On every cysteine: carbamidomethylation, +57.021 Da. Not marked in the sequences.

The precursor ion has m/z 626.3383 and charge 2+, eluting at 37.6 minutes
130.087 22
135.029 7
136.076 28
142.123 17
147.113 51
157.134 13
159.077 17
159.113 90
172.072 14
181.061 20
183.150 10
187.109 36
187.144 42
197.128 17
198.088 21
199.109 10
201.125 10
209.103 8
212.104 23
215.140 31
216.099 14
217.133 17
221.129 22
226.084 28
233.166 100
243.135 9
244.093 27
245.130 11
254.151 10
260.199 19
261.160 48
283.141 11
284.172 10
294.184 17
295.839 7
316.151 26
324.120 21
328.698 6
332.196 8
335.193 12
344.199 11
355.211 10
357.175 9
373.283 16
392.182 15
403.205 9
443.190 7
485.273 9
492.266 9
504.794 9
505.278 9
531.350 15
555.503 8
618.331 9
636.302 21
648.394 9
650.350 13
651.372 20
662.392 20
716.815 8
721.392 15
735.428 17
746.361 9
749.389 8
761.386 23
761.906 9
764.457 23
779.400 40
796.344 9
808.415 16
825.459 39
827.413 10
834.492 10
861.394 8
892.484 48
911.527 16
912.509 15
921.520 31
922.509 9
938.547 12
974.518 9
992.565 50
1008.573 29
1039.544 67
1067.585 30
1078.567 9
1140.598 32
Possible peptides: {"QDPFLYDIIK": "99%"}
Molecular formula: C60H90N12O17
Theoretical neutral mass: 1250.6547 Da
Precursor mass error: +5.9 ppm
Intensity explained: 19%
Backbone bonds with an ion: 7 of 9
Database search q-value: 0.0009
Peak identities:
130.087  y_1-NH3
136.076  imm. Y
147.113  y_1
216.099  a_2
226.084  b_2-H2O
244.093  b_2
260.199  y_2
324.120  b_3-NH3
373.283  y_3
504.794  y_8^2+
651.372  y_5
764.457  y_6
911.527  y_7
1008.573  y_8
Likely co-fragmented peptide: FLASVSTVLTSK (2+, m/z 626.86): b_2 261.160, b_3 332.196, y_3 335.193, y_6 648.394, y_7 735.428, y_8 834.492, y_10 992.565

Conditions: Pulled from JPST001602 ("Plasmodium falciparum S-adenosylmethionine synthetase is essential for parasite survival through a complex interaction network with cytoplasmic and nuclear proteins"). Experimental condition: organism: Plasmodium falciparum; strain: NF54; extract: streptavidin pull-down of biotinylated proteins; method: nanoLC-MS/MS Orbitrap Exploris 480 DDA positive mode. The sample was digested using trypsin. Fragmentation | HCD.